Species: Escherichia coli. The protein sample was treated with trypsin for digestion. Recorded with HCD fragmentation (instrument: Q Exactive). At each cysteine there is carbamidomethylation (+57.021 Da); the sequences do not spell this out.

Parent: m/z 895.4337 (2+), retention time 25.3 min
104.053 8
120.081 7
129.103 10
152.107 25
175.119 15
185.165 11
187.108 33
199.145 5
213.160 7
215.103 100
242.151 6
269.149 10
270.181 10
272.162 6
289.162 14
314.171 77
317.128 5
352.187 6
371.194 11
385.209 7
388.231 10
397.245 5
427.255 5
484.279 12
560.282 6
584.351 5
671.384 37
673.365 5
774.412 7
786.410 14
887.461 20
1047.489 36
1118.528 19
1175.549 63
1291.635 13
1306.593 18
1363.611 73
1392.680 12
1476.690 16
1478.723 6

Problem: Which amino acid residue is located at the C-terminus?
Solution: R = arginine.

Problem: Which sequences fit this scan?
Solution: DVVIGMGACTDSK(cr)VNR (almost certain)

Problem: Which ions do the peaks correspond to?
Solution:
* 104.053 = imm. M
* 175.119 = y1
* 185.165 = internal-VI-CO
* 187.108 = a2
* 199.145 = internal-VV
* 213.160 = internal-VI
* 215.103 = b2
* 270.181 = internal-VIG
* 289.162 = y2
* 314.171 = b3
* 317.128 = internal-GMGA
* 388.231 = y3
* 427.255 = b4
* 484.279 = b5
* 584.351 = y4
* 671.384 = y5
* 786.410 = y6
* 887.461 = y7
* 1047.489 = y8
* 1118.528 = y9
* 1175.549 = y10
* 1306.593 = y11
* 1363.611 = y12
* 1476.690 = y13

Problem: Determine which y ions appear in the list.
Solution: y1, y2, y3, y4, y5, y6, y7, y8, y9, y10, y11, y12 and y13.

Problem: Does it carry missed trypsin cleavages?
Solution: No missed sites.